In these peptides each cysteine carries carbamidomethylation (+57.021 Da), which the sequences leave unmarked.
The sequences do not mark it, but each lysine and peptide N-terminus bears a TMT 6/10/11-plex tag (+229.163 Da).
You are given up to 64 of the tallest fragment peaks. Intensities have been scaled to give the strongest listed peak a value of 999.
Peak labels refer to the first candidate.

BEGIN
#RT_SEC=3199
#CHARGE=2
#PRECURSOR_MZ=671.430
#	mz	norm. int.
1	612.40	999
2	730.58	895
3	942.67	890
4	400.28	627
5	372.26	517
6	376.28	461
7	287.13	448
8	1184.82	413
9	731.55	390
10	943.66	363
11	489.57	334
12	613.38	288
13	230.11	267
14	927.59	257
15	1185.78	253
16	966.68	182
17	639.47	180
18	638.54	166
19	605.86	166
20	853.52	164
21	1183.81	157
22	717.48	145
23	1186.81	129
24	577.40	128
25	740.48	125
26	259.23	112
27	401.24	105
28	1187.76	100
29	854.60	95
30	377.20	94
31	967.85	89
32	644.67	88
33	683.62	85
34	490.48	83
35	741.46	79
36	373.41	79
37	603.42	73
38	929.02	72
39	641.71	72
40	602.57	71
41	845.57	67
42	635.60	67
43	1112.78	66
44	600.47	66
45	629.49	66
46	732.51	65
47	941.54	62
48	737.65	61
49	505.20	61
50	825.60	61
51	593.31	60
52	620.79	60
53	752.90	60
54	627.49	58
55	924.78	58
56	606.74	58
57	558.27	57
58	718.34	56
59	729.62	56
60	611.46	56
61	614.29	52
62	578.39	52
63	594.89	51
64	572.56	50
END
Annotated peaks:
612.40	b4
730.58	y5
942.67	y7
400.28	b2
372.26	a2
376.28	y1
287.13	b1
731.55	y5 13C
943.66	y7 13C
489.57	y2
613.38	b4 13C
966.68	b8
853.52	b7
740.48	b6
259.23	a1
401.24	b2 13C
854.60	b7 13C
377.20	y1 13C
967.85	b8 13C
490.48	y2 13C
602.57	y3
845.57	y6
825.60	a7
Suggested sequence: GLPDAGIIK, almost certain, 99%
Modifications: only the fixed ones
Molecular formula: C56[13C]8H110N12[15N]2O16
Matched intensity: 64%
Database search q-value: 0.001
Source protein: Protein kinase domain-containing protein (PECAL_3P13040, A0A8J2WYQ3)
Residues: 210-218
Order not shown by the fragments: A5-G6

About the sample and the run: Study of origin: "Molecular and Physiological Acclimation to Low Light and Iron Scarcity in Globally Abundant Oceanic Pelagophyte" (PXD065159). The sample derives from Pelagomonas calceolata. Cleavage enzyme: trypsin. Recorded with CID fragmentation (instrument: LTQ Orbitrap Velos). Fragment masses are of low resolution, good to about 0.5 m/z.